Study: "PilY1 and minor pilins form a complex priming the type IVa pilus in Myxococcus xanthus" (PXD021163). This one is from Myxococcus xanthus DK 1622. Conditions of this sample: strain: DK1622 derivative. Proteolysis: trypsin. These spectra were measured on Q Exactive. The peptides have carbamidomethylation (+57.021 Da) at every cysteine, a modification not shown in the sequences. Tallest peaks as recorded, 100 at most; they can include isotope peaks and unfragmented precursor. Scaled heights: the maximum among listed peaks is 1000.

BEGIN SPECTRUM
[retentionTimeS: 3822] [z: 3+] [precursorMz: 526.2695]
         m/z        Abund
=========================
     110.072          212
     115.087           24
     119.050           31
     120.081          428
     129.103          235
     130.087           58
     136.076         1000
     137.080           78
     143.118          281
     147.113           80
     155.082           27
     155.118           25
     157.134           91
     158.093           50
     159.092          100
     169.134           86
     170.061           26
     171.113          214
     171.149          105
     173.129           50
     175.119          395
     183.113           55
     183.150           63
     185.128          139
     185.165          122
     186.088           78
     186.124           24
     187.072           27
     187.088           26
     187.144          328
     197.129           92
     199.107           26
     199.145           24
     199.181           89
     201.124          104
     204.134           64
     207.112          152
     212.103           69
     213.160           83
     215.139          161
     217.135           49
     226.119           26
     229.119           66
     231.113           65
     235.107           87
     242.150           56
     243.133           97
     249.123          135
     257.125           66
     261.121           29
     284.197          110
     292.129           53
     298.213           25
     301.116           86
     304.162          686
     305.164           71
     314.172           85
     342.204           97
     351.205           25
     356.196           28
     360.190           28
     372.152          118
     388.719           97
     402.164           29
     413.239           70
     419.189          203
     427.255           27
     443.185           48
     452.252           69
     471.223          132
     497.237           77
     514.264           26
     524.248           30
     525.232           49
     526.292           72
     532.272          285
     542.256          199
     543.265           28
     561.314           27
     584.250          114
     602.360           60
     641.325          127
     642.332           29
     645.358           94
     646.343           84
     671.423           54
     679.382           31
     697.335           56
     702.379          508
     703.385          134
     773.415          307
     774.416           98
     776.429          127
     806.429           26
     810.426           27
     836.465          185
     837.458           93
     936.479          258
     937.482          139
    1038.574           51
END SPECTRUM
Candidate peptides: {"VADGQAVYAGLLDER": "99%"}
PTMs: none
Chemical formula: C68H109N19O24
Calculated mass: 1575.7893 Da
Mass error: -1.7 ppm
Intensity explained: 57%
Cleavages seen: 12 of 14
Species: Myxococcus xanthus
Annotation:
y1 175.119
y2 304.162
y3 419.189
y4 532.272
y5 645.358
y6 702.379
y7 773.415
y8 936.479
y12^2+ 646.343
b2 171.113
b5 471.223
b6 542.256
b7 641.325
y1-NH3 158.093
y3-NH3 402.164
y4-H2O 514.264
b6-H2O 524.248
a2 143.118
int. GQ 186.088
int. AD 187.072
int. LD-CO 201.124
int. YA-CO 207.112
int. LD 229.119
int. YA 235.107
int. AGL 242.150
int. GQA 257.125
int. GLL 284.197
int. YAG 292.129
int. DGQ 301.116
int. LLD 342.204
int. GQAV 356.196
int. ADGQ 372.152
immonium Y 136.076
immonium Y iso1 137.080
y2 iso1 305.164
b7 iso1 642.332
y6 iso1 703.385
y7 iso1 774.416
y8 iso1 937.482